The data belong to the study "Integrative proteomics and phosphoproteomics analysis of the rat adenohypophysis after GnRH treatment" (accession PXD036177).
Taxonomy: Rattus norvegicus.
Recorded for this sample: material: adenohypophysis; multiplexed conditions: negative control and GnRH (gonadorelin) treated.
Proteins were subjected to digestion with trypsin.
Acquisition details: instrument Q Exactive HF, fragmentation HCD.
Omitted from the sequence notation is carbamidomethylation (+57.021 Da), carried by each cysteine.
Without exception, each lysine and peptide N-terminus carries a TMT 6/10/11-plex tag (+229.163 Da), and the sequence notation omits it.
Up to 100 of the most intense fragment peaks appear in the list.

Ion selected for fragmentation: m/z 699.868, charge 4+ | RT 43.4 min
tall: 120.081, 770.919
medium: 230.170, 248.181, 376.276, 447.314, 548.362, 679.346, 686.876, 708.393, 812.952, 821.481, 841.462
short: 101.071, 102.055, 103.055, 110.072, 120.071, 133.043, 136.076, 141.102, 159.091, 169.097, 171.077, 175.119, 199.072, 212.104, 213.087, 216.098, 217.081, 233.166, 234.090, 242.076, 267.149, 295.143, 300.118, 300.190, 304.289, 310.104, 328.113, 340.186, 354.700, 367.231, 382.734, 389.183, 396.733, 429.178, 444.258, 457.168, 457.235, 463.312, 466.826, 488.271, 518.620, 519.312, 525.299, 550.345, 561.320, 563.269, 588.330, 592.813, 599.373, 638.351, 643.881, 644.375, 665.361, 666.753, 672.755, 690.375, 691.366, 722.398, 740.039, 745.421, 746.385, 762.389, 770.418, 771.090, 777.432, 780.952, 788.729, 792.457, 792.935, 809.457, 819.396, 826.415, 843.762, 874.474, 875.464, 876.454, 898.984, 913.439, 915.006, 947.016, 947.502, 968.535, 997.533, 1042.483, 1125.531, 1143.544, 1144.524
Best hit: AAFCFSETIPAPTGKEEAQQR
ID confidence: very strong
Mods: only the fixed ones | Elemental formula: C117[13C]8H196N30[15N]2O38S | Calculated monoisotopic mass: 2795.4318 Da | Intensity explained: 34% | Backbone bonds with an ion: 11 of 20 | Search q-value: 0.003 | Precursor neutral mass: 2795.443 Da | Cleavage: one end was not made by the enzyme
Ion assignments:
  120.08 immonium F
  770.92 y12++
  686.88 y10++
  230.17 whole tag
  679.35 b4
  133.04 immonium C(cam)
  1125.53 b8-H2O
  826.42 b5
  722.40 y11++
  101.07 immonium Q
  519.31 b3
  913.44 b6
  175.12 y1
  102.06 immonium E
  1042.48 b7
  1143.54 b8
  638.35 y9++